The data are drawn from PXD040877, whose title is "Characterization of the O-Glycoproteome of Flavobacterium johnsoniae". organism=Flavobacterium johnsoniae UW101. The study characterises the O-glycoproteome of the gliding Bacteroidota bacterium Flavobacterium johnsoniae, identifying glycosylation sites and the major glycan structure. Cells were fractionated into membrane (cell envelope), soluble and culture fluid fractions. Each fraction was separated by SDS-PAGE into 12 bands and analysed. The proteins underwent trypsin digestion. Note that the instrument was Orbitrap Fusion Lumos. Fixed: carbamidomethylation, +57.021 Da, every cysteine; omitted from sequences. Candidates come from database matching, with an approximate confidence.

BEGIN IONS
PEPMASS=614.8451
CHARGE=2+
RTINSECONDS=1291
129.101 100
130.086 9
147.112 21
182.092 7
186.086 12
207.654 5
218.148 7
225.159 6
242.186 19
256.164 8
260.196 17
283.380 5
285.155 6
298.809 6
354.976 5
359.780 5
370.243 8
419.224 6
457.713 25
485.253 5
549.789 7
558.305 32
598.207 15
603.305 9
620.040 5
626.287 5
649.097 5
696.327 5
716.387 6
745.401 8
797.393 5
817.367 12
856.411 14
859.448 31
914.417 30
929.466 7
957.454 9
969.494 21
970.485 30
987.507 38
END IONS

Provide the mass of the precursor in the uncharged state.
1227.676 Da = 2 × (m/z − 1.00728).

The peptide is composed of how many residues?
Its length is 10 residues.

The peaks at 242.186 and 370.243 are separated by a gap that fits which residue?
A residue mass of 128.059, that of glutamine (Q), matches the observed gap of 128.057.

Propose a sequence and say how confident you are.
IKQNENEILK
Probability: 0.99

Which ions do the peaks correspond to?
129.101: y1-H2O+
130.086: y1-NH3+
147.112: y1+
225.159: b2-NH3+
242.186: b2+
260.196: y2+
370.243: b3+
485.253: b8++
549.789: y9-NH3++
558.305: y9++
745.401: y6+
856.411: b7+
859.448: y7+
969.494: b8+
970.485: y8-NH3+
987.507: y8+

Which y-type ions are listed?
y1, y2, y6, y7, y8 and y9.

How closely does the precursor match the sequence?
The theoretical m/z is 614.8484, which gives an error of -5.4 ppm.